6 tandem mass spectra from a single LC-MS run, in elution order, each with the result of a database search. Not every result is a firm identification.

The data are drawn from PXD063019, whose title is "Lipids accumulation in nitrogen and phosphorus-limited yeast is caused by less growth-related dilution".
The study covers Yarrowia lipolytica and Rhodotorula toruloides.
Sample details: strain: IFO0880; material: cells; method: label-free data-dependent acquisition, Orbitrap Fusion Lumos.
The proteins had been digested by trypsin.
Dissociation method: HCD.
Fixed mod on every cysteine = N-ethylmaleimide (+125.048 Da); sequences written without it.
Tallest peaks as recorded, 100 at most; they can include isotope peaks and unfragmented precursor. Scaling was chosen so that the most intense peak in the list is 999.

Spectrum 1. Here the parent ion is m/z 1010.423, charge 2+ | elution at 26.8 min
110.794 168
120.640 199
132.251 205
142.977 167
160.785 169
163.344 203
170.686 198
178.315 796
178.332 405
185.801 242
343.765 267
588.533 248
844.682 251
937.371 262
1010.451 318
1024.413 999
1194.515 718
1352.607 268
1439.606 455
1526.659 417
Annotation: 937.37 is y9; 1024.41 is y10; 1194.52 is y12; 1352.61 is y14; 1439.61 is y15; 1526.66 is y16
Sequence: SMSTSSSGTGISSSSDADEAR
Estimated confidence: 90%
Calculated monoisotopic mass: 2018.8335 Da

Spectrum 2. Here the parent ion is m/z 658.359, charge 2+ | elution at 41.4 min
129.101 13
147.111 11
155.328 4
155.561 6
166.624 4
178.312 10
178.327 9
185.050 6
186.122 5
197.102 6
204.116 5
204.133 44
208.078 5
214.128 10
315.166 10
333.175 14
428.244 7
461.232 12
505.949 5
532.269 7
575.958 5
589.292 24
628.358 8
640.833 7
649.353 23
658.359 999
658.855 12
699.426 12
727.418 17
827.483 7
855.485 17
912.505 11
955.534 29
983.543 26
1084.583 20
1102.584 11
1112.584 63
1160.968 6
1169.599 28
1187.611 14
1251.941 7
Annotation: 129.10 is y1-H2O; 147.11 is y1; 186.12 is y2-H2O; 197.10 is b2-NH3; 204.13 is y2; 214.13 is b2; 315.17 is y3-H2O; 333.18 is y3; 428.24 is b9++; 461.23 is y5; 532.27 is y6; 589.29 is y7; 628.36 is b6; 649.35 is precursor-H2O++; 658.36 is precursor++; 658.86 is precursor++ isotope; 699.43 is a7; 727.42 is b7; 827.48 is a9; 855.49 is b9; 912.51 is b10; 955.53 is y11; 983.54 is b11; 1084.58 is y12-H2O; 1102.58 is y12; 1112.58 is b12; 1169.60 is b13
Sequence: GRFPGLVGAGAEGK
Estimated confidence: 99%
Calculated monoisotopic mass: 1314.7044 Da

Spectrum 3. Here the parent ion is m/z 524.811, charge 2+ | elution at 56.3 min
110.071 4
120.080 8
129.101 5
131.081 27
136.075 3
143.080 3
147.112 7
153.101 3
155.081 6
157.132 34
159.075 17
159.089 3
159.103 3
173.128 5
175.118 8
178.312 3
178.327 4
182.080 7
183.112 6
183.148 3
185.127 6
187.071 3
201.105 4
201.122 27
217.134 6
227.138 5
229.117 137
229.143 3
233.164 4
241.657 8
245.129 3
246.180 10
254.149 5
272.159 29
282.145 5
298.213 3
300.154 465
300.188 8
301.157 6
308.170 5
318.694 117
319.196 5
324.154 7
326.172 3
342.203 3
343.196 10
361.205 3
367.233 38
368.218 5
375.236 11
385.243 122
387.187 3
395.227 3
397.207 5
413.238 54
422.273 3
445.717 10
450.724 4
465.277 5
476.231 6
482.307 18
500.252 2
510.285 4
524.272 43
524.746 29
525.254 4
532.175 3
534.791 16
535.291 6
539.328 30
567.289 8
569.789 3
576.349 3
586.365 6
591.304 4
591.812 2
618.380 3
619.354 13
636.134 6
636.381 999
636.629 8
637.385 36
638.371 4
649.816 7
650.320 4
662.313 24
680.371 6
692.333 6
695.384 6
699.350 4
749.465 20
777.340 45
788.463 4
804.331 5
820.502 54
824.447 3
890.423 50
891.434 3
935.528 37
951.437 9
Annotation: 155.08 is int. PG; 157.13 is int. AI-CO; 175.12 is y1; 185.13 is int. AI; 187.07 is int. DA; 201.12 is a2; 229.12 is b2; 272.16 is a3; 282.15 is b3-H2O; 300.15 is b3; 301.16 is b3 isotope; 318.69 is y6++; 319.20 is y6++ isotope; 375.24 is y7++; 385.24 is a4; 395.23 is b4-H2O; 397.21 is int. DAIP; 413.24 is b4; 465.28 is y4-NH3; 482.31 is y4; 539.33 is y5; 619.35 is y6-NH3; 636.38 is y6; 637.39 is y6 isotope; 749.47 is y7; 820.50 is y8; 935.53 is y9
Sequence: IDAIPGPPLR
Estimated confidence: 99%
Calculated monoisotopic mass: 1047.6077 Da
Probably co-isolated: SALDWDDVK, 2+, precursor 524.75. Ions: 147.11 is y1; 159.08 is b2; 246.18 is y2; 361.21 is y3; 387.19 is b4; 476.23 is y4; 662.31 is y5; 777.34 is y6; 890.42 is y7

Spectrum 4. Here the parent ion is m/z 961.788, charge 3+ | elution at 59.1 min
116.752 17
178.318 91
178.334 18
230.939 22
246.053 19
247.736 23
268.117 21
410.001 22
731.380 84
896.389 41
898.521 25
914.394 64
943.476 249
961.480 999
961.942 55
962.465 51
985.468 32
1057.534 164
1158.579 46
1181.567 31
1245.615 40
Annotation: 731.38 is y6; 896.39 is b9-H2O; 914.39 is b9; 985.47 is y20++; 1057.53 is y10; 1158.58 is y11; 1181.57 is b12; 1245.62 is y12
Sequence: HAPDSFASTPLGPDSSASTPASAPSFPQR
Estimated confidence: 60%

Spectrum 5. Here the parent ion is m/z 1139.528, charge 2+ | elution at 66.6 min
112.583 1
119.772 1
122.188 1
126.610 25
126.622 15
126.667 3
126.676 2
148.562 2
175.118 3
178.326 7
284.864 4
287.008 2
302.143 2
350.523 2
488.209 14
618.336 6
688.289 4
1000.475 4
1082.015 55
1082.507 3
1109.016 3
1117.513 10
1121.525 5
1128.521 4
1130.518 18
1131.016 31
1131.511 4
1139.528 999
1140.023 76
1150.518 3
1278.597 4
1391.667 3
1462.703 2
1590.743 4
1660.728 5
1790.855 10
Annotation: 175.12 is y1; 302.14 is y3-NH3; 488.21 is b4; 618.34 is y5; 688.29 is b6; 1000.48 is b9; 1082.02 is y19++; 1082.51 is y19++ isotope; 1128.52 is b10; 1130.52 is precursor-H2O++; 1131.02 is precursor-NH3++; 1131.51 is precursor-NH3++ isotope; 1139.53 is precursor++; 1140.02 is precursor++ isotope; 1150.52 is y10; 1278.60 is y11; 1391.67 is y12; 1462.70 is y13; 1590.74 is y14; 1660.73 is b15; 1790.86 is y16
Sequence: DRTDAEQAIQTMNGEWLGSR
Estimated confidence: 90%
Calculated monoisotopic mass: 2277.0444 Da

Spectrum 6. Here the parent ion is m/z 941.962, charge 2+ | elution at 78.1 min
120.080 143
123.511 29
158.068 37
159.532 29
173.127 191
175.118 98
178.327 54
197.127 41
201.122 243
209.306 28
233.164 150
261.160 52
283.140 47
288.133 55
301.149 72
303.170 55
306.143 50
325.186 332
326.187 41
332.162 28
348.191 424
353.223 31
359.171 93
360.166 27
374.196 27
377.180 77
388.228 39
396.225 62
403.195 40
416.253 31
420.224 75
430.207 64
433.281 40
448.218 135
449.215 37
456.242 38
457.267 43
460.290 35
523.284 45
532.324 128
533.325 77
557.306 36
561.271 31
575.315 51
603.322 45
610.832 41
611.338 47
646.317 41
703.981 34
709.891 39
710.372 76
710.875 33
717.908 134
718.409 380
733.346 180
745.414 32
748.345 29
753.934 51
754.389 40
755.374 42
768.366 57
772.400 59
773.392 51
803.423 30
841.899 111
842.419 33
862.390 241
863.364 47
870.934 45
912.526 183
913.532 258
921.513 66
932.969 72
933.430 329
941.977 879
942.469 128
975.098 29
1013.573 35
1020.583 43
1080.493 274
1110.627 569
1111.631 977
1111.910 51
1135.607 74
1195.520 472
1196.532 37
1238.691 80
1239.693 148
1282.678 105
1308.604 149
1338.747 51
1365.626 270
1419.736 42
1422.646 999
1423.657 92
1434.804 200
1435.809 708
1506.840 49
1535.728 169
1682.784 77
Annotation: 120.08 is immonium F; 173.13 is a2; 175.12 is y1; 201.12 is b2; 348.19 is b3; 388.23 is y3; 557.31 is b6-H2O; 575.32 is b6; 646.32 is y5; 733.35 is y6; 768.37 is y14++; 803.42 is b8; 841.90 is y15++; 862.39 is y7; 932.97 is precursor-H2O++; 933.43 is y8; 1080.49 is y9; 1195.52 is y10; 1196.53 is y10 isotope; 1308.60 is y11; 1365.63 is y12; 1422.65 is y13; 1423.66 is y13 isotope; 1535.73 is y14; 1682.78 is y15
Sequence: TVFIGGLDFAESEENVR
Estimated confidence: 99%
Calculated monoisotopic mass: 1881.9109 Da